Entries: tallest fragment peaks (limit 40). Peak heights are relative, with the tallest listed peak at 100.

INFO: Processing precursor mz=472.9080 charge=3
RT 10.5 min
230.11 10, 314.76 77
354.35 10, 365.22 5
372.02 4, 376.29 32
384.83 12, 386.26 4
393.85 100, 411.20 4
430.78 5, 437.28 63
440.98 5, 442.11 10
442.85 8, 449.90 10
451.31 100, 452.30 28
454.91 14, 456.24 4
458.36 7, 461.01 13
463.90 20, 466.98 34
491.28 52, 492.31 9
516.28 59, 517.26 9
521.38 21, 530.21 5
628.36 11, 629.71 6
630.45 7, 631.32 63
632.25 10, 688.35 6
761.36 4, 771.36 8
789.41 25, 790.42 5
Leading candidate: (+229.16)-NGDDGTHDK(+229.16)
Confidence: very high
PTMs: a TMT 6/10/11-plex tag on the N-terminus and a TMT 6/10/11-plex tag on K9
Calculated mass: 1415.7047 Da
Precursor mass error: -1.8 ppm
Intensity explained: 77%
Protein match: Apoptotic chromatin condensation inducer in the nucleus (Acin1, Q9JIX8)
Protein positions: 905-913
Organism: Mus musculus
Stretches of unproven order: N1-D3
Peak assignments: 376.29 [y1 +K(+229.16)], 491.28 [y2 +D], 628.36 [y3 +H], 314.76 [y3^2], 365.22 [y4^2 +T], 393.85 [y5^2 +G], 451.31 [y6^2 +D], 516.28 [b3 +(+229.16)-NGD], 631.32 [b4 +D], 688.35 [b5 +G], 789.41 [b6 +T], 463.90 [b7^2 +H], 521.38 [b8^2 +D], 384.83 [y5-H2O^2], 771.36 [b6-H2O], 386.26 [b6-H2O^2], 454.91 [b7-H2O^2], 466.98 [prec-H2O^3], 492.31 [y2 M+1], 517.26 [b3 M+1], 632.25 [b4 M+1], 790.42 [b6 M+1]

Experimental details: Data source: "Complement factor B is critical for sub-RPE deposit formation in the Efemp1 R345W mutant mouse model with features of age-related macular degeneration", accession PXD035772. The sample under study is from Mus musculus. The peptides come from proteins digested with trypsin. The instrument in this experiment was Orbitrap Fusion Lumos; ions were fragmented by CID. Fragments were measured at unit resolution, so match them within 0.5 m/z.